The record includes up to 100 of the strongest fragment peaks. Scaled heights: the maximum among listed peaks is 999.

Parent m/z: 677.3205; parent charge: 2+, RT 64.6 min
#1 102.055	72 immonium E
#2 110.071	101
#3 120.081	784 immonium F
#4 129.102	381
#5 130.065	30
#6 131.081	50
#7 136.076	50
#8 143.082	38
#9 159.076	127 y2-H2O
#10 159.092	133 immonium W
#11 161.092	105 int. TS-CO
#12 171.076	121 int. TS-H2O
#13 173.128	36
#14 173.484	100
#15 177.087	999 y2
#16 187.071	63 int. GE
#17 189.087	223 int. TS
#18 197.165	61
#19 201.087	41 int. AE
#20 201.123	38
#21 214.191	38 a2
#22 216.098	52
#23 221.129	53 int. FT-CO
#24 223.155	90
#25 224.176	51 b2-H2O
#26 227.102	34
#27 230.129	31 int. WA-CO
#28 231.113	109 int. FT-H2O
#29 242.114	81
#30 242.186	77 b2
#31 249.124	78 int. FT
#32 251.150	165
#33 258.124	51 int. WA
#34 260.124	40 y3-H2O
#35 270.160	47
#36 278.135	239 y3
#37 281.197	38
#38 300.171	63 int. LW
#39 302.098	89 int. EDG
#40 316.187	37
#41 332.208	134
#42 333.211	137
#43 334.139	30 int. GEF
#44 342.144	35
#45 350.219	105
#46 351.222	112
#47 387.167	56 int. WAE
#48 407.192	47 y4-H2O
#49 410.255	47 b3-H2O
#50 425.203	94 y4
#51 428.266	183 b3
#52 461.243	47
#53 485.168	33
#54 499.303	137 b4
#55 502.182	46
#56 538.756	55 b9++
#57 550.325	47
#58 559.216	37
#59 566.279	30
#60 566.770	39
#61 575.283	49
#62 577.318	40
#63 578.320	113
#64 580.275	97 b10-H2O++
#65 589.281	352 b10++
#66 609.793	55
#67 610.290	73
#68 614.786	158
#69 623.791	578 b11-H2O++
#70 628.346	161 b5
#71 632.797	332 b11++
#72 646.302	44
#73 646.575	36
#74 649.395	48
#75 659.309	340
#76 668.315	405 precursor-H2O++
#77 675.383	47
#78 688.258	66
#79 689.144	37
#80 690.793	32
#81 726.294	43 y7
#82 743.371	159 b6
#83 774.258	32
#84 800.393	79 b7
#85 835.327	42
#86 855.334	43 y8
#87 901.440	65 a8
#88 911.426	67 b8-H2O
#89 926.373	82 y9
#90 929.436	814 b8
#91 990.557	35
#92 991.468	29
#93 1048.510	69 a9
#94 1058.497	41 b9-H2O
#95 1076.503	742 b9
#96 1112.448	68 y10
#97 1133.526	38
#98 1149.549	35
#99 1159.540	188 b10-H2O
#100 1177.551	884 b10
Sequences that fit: {"KLWAEDGEFTSA": 0.99}
PTMs: none
Molecular formula: C61H88N14O21
Monoisotopic mass: 1352.6248 Da
Mass error: +1.2 ppm
Explained intensity: 73%
Organism: Homo sapiens
Measured neutral mass: 1352.626 Da
Residues whose order the peaks leave open: K1-L2

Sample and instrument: Organism of origin: Homo sapiens. Sample conditions: run type: fraction series; strain: SK-N-MC expressing HLA-A*02:01; material: cells; health: Ewing sarcoma; treatment: interferon gamma; dose: 100 IU/mL; time: 24 h; extract: HLA class I peptides (bb7.2 immunoprecipitation); fraction: 10. No enzymatic digestion preceded the measurement of these peptides. The spectra come from Orbitrap Fusion, and fragmentation was by HCD.